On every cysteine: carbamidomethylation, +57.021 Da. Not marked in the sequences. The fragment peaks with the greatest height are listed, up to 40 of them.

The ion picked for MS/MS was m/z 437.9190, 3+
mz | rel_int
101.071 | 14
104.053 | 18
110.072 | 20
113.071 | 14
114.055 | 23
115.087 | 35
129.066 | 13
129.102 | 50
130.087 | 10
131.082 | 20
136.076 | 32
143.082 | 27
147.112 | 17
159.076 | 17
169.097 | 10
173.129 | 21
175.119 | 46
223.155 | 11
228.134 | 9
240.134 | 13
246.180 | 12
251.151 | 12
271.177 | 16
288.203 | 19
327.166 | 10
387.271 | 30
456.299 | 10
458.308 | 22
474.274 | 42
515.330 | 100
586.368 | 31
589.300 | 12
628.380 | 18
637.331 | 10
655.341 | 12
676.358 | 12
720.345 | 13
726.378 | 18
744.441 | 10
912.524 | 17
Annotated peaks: 175.119 = y(1), 288.203 = y(2), 387.271 = y(3), 458.308 = y(4), 515.330 = y(5), 586.368 = y(6), 744.441 = y(8), 912.524 = y(10), 143.082 = b(2), 655.341 = b(7), 726.378 = b(8), 271.177 = y(2)-NH3, 240.134 = b(5)-H2O^2+, 637.331 = b(7)-H2O, 115.087 = a(2), 101.071 = internal-AG-CO, 129.066 = internal-AG, 131.082 = internal-AS-CO, 159.076 = internal-AS, 169.097 = internal-PA, 228.134 = internal-GAV, 327.166 = internal-PASA
Candidate sequences:
#1 AAEKPASAAGAVLR 99%
Modifications: none
Formula: C56H98N18O18
Calculated mass: 1310.7306 Da
Intensity explained: 59%
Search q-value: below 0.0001
Species: Chlamydomonas reinhardtii
Neutral mass: 1310.735 Da
Order taken from the database: E3-K4, P5-A6

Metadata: The origin of the sample is Chlamydomonas reinhardtii. Conditions of this sample: strain: 21gr (CC-1690, mt+); genotype: wild type; material: cilia. The proteins underwent trypsin digestion. Mass spectrometer Q Exactive HF, fragmentation HCD.